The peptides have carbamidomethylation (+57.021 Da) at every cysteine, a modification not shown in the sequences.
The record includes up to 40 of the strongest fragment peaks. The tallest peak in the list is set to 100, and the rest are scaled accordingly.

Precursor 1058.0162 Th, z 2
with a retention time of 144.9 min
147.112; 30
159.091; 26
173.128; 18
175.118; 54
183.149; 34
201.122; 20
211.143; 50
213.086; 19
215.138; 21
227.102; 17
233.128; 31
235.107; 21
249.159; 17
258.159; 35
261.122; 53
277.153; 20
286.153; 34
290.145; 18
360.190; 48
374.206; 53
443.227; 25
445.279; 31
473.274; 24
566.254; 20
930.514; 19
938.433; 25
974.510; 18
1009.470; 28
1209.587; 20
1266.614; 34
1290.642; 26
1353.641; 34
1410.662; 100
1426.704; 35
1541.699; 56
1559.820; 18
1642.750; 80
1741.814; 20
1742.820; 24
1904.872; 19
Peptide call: LPYVTMGSGSLAAMAVFEDR - firm, 99%
PTMs: none
Formula: C93H147N23O29S2
Theoretical neutral mass: 2114.0176 Da
Share of listed intensity explained: 70%
Bonds covered: 13 of 19
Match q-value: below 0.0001
Protein match: Proteasome subunit beta (PSMB7, A0A671XMX3)
Location: 165-184
Neutral mass: 2114.018 Da
Order taken from the database: L1-P2, S10-L11, A13-V16, F17-E18
Marked peaks: 173.128 internal VT-CO | 175.118 y1 | 183.149 a2 | 201.122 internal VT | 211.143 b2 | 233.128 internal PY-CO | 261.122 internal PY | 290.145 y2 | 360.190 internal PYV | 374.206 b3 | 445.279 a4 | 473.274 b4 | 566.254 y4 | 938.433 y8 | 1009.470 y9 | 1209.587 y11 | 1266.614 y12 | 1353.641 y13 | 1410.662 y14 | 1541.699 y15 | 1642.750 y16 | 1741.814 y17 | 1742.820 y17+i | 1904.872 y18

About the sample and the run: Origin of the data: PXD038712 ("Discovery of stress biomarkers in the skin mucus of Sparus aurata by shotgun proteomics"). Organism of origin: Sparus aurata. Conditions of this sample: material: skin mucus; treatment: hypoxia. The digesting enzyme was trypsin. Measured on Q Exactive.